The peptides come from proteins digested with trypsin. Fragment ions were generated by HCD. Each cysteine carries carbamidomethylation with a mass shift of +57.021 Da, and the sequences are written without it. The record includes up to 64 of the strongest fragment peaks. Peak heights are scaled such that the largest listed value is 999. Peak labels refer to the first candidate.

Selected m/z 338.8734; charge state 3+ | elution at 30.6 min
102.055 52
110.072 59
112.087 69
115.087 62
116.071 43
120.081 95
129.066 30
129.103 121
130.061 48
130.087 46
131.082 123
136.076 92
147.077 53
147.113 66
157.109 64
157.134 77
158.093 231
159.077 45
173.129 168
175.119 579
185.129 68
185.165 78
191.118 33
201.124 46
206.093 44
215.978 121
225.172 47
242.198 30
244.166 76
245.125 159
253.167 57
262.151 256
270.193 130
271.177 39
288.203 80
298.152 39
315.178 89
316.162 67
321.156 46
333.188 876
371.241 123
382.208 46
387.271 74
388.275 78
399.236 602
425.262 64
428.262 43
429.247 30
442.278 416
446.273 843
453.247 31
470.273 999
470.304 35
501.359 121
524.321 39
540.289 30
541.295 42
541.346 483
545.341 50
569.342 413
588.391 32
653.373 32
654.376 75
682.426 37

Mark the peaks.
102.055 (immonium E) | 112.087 (immonium R-17) | 131.082 (int AS-28) | 157.109 (y1-18) | 157.134 (int LA-28) | 158.093 (y1-17) | 159.077 (int AS) | 175.119 (y1) | 185.129 (int LA) | 191.118 (b3-18^2) | 242.198 (a2) | 245.125 (y2-17) | 253.167 (b2-17) | 262.151 (y2) | 270.193 (b2) | 315.178 (y3-18) | 316.162 (y3-17) | 333.188 (y3) | 371.241 (a3) | 382.208 (b3-17) | 399.236 (b3) | 428.262 (y4-18) | 429.247 (y4-17) | 442.278 (a4) | 446.273 (y4) | 453.247 (b4-17) | 470.273 (b4) | 541.346 (a5) | 545.341 (y5) | 569.342 (b5) | 682.426 (b6)

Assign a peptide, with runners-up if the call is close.
RLEAVLASR, probability 99%

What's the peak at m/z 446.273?
The ion at m/z 446.273 is y4, corresponding to the last 4 residues (LASR), charge 1+.

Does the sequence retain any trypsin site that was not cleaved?
Uncut after R1; total 1.